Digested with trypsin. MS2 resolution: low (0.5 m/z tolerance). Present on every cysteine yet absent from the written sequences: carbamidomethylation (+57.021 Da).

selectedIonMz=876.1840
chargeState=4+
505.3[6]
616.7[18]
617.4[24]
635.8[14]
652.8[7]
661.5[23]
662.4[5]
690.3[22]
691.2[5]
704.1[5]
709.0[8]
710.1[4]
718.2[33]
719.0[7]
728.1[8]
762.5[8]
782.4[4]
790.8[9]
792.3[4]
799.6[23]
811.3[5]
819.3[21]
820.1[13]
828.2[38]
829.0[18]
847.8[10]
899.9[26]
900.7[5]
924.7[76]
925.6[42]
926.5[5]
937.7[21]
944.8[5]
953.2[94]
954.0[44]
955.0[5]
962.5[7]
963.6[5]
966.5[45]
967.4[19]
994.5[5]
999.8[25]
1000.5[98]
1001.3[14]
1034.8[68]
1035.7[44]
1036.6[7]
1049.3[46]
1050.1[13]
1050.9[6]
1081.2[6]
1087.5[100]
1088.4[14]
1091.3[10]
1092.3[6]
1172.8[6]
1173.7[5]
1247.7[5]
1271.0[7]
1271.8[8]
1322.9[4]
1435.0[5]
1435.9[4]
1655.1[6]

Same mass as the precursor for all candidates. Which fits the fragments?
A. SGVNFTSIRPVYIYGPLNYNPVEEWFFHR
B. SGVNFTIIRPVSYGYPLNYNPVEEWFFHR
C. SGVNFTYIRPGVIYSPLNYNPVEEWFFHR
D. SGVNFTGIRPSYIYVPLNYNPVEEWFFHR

A, which is SGVNFTSIRPVYIYGPLNYNPVEEWFFHR. Per candidate, the matched b and y ions number 28 for A, 18 for B, 12 for C and 13 for D.

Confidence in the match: almost certain, 99%
Fragment ions: 953.2 y15++, 924.7 y14++, 1034.8 y16++, 1049.3 y25+++, 966.5 y23+++, 828.2 b15++, 718.2 b13++, 899.9 y21+++, 999.8 y24+++, 661.5 b12++, 799.6 b14++, 690.3 y16+++, 616.7 y14+++, 635.8 y15+++, 847.8 y20+++, 1091.3 y17++, 790.8 b14-H2O++ or b14-NH3++, 762.5 y11++, 728.1 y17+++, 962.5 b9, 505.3 b5, 1172.8 y18++, 963.6 b9 isotope, 792.3 y5